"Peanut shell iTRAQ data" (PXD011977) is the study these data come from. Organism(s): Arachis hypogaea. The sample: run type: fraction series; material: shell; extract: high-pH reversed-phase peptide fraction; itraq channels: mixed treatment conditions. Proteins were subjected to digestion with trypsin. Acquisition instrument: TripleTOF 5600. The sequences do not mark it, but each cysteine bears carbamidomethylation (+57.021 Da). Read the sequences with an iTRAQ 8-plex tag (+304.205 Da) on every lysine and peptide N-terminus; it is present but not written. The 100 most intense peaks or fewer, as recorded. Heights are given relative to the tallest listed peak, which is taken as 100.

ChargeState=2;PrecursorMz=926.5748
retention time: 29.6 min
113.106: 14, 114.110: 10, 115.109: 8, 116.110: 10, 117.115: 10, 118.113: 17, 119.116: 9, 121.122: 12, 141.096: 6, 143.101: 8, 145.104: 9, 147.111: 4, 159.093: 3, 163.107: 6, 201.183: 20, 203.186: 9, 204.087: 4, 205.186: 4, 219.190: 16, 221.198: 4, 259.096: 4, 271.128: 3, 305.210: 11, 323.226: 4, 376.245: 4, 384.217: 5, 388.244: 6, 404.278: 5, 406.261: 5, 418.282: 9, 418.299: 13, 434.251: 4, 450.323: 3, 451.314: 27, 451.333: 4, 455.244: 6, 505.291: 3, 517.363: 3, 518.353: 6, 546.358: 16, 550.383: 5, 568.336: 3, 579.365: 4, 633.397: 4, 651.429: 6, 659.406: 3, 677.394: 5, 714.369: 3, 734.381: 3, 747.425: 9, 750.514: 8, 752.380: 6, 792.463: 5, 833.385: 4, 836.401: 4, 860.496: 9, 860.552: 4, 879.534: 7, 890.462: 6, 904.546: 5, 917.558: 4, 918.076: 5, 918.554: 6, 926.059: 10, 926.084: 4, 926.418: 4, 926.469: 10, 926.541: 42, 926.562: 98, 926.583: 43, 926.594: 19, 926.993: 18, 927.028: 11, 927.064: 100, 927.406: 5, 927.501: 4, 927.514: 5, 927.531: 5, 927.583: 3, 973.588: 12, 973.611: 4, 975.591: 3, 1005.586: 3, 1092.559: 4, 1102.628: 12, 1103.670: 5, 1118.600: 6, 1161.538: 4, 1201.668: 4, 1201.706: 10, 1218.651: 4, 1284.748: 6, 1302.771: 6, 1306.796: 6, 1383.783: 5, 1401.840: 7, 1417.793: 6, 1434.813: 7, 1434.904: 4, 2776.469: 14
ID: LQSNLLEVTVK (confidence 99%)
Calculated monoisotopic mass: 1851.1291 Da
Observed mass: 1851.135 Da
Residues whose order the peaks leave open: none
Peak annotations: 451.314 -> y(1); 118.113 -> reporter; 546.358 -> b(2); 113.106 -> reporter; 418.299 -> b(1); 973.588 -> b(6); 121.122 -> reporter; 1102.628 -> b(7); 305.210 -> intact tag; 1201.706 -> b(8); 114.110 -> reporter; 117.115 -> reporter; 116.110 -> reporter; 747.425 -> b(4); 119.116 -> reporter; 115.109 -> reporter; 750.514 -> y(4); 879.534 -> y(5); 1401.840 -> b(10); 1302.771 -> b(9); 518.353 -> a(2); 651.429 -> y(3); 1284.748 -> b(9)-H2O; 1306.796 -> y(9); 1417.793 -> y(10)-NH3; 550.383 -> y(2); 918.076 -> p-NH3(2+); 633.397 -> b(3); 917.558 -> p-H2O(2+); 975.591 -> y(6)-NH3